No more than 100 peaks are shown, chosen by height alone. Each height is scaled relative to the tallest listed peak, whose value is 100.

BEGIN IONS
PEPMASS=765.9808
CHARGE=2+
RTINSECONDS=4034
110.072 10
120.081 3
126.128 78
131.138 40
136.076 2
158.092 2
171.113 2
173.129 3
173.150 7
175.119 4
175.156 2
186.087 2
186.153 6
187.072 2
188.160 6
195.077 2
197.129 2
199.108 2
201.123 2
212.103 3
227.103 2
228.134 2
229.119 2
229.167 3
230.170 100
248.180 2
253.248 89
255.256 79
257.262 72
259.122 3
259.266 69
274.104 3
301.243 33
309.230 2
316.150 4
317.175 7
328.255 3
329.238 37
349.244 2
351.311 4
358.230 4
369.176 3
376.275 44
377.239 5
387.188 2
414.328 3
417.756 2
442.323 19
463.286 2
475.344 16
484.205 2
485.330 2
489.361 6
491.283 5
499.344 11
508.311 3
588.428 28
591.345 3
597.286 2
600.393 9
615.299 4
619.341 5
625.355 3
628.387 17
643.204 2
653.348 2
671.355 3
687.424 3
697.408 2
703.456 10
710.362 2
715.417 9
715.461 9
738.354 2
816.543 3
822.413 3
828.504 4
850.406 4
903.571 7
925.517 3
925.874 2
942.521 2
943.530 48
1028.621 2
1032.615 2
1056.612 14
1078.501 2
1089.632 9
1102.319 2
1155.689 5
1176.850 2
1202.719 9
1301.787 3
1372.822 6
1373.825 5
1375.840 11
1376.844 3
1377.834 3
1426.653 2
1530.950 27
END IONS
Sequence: [TMT6plex]-VLGESLDLVK[TMT6plex]
Posterior probability: 0.99
Mods: a TMT 6/10/11-plex tag on the N-terminus and a TMT 6/10/11-plex tag on K10; Calculated monoisotopic mass: 1529.9434 Da; Matched intensity: 54%; Bonds covered: 9 of 9; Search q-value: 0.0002; Neutral mass: 1529.947 Da; Order not fixed by the main ion series: none
Ion assignments: 126.13 = tag reporter; 131.14 = tag reporter; 230.17 = cleaved tag; 274.10 = int(GES); 301.24 = a1; 316.15 = int(SLD); 329.24 = b1; 376.28 = y1; 387.19 = int(LGES); 414.33 = a2; 442.32 = b2; 475.34 = y2; 499.34 = b3; 588.43 = y3; 600.39 = a4; 628.39 = b4; 687.42 = a5; 697.41 = b5-18; 703.46 = y4; 715.42 = b5; 816.54 = y5; 828.50 = b6; 903.57 = y6; 925.52 = b7-18; 943.53 = b7; 1028.62 = a8; 1032.62 = y7; 1056.61 = b8; 1089.63 = y8; 1155.69 = b9; 1202.72 = y9; 1530.95 = precursor

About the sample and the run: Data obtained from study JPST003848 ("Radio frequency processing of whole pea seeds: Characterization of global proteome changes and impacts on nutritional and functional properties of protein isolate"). The sample comes from Lathyrus oleraceus subsp. oleraceus. Digestion protease: trypsin. Instrument for these spectra: Q Exactive.